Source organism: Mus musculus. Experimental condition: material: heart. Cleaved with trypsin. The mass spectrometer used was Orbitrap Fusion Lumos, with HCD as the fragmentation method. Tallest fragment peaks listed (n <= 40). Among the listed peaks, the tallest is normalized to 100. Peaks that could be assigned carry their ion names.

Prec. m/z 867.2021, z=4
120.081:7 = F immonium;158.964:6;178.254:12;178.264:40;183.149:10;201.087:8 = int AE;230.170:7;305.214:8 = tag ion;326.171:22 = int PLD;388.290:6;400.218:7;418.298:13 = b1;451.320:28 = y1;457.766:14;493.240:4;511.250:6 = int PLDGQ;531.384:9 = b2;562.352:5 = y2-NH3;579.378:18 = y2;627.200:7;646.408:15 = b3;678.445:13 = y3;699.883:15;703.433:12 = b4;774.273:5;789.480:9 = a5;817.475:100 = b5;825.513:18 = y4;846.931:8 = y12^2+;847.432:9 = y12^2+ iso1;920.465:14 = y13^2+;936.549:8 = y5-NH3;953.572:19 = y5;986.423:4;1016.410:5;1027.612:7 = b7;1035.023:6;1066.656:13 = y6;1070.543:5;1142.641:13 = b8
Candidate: [TMTpro]-LLDGNPLDGQAEVFGSDDDHIQFVQK[TMTpro]
Match confidence: confident
Not ruled out: none in contention
Mass error: +2.4 ppm; Share of listed intensity explained: 71%; Residues the ladder does not order: P6-L7, G9-V13, G15-H20